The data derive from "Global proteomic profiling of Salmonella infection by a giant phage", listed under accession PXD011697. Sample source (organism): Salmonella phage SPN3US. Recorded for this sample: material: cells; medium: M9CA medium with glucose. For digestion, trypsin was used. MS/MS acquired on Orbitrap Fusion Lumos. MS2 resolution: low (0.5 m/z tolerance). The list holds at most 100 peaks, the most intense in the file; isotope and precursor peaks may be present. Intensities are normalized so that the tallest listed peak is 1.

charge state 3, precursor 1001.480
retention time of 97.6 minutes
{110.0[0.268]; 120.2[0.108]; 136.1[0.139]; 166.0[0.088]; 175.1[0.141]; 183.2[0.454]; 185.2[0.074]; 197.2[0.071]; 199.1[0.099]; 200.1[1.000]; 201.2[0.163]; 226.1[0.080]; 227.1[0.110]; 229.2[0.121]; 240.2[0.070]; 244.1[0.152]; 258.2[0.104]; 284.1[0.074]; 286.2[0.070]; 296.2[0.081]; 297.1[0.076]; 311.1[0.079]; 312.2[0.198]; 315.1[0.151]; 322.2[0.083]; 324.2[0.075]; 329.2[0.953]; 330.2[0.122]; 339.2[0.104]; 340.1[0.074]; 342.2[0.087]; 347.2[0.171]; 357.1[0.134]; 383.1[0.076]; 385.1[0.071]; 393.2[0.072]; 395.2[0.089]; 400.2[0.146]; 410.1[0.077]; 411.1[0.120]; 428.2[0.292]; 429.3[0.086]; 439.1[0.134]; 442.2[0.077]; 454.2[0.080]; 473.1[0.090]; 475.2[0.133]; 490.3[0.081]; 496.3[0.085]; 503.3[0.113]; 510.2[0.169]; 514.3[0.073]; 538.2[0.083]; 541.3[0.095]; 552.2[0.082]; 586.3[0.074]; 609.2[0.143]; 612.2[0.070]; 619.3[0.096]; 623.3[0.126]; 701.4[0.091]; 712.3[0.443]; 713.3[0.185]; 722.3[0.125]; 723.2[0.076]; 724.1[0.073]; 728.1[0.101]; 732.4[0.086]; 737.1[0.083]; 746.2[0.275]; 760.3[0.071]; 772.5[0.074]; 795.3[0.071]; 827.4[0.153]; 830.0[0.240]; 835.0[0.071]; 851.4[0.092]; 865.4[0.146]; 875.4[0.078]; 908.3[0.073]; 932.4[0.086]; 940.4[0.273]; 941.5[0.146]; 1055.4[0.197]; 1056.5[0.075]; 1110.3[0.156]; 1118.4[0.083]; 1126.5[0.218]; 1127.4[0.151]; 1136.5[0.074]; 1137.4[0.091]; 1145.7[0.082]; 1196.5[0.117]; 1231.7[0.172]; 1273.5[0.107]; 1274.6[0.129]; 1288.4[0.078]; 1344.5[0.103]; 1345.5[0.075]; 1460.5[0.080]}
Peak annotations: 200.1 (b2), 329.2 (b3), 712.3 (y5), 428.2 (b4), 940.4 (y7), 110.0 (imm H), 830.0 (b16^2), 1126.5 (y9), 1055.4 (y8), 1231.7 (y22^2), 827.4 (y6), 1127.4 (y9 isotope), 865.4 (b17^2), 941.5 (y7 isotope), 175.1 (y1), 136.1 (imm Y), 1196.5 (y21^2), 1273.5 (y10), 1344.5 (y11), 541.3 (b5), 429.3 (b4 isotope), 322.2 (y2), 737.1 (b14^2), 1145.7 (y20^2), 311.1 (b3-H2O), 410.1 (b4-H2O), 1056.5 (y8 isotope), 1345.5 (y11 isotope), 772.5 (b15^2), 1136.5 (y20-H2O^2), 612.2 (b6)
Putative IDs: {"AQEVLATAHEVADHADAFADLDYNIFR": "99%"}
Mods: none | Chemical formula: C133H196N36O44 | Calculated monoisotopic mass: 3001.4206 Da | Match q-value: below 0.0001 | Observed mass: 3001.418 Da | Residues whose order the peaks leave open: A1-Q2, A8-H14, Y23-I25